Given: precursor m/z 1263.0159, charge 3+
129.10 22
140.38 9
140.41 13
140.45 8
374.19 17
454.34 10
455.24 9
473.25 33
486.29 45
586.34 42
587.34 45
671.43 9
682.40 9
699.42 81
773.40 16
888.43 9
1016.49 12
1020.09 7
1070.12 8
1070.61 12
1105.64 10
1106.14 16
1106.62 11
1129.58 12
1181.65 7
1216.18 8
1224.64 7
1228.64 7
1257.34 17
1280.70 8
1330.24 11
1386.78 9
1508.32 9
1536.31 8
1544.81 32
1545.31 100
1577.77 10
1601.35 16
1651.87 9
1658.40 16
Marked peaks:
486.29	y4
587.34	y5
773.40	y7
888.43	y8
1016.49	y9
1129.58	y10
1228.64	y11
1577.77	y14
1544.81	y29++
1601.35	y30++
374.19	b3
473.25	b4
586.34	b5
699.42	b6
1070.12	b20++
129.10	y1-H2O
1536.31	y29-NH3++
455.24	b4-H2O
682.40	b6-NH3
671.43	a6
1257.34	parent-NH3+++
454.34	internal-KVLI
1545.31	y29++ M+1
Best hit: MNKVLIPTKLSDVAANTLKTAGYEVIQDADTPLEK
Assignment confidence: 90%
Formula: C167H280N42O55S | Calculated monoisotopic mass: 3786.0125 Da | Cleavages seen: 13 of 34 | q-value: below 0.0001 | From protein: D-3-phosphoglycerate dehydrogenase (Amuc_0705, B2UQ07) | Position in protein: 1-35

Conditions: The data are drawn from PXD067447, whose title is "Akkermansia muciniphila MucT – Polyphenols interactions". The sample material stems from Akkermansia muciniphila ATCC BAA-835. The sample: strain: MucT (ATCC BAA-835); material: cells; medium: basal medium; treatment: vehicle control; time: 12 h. Protease for the digest: trypsin. Which instrument and fragmentation? Orbitrap Exploris 480 and HCD.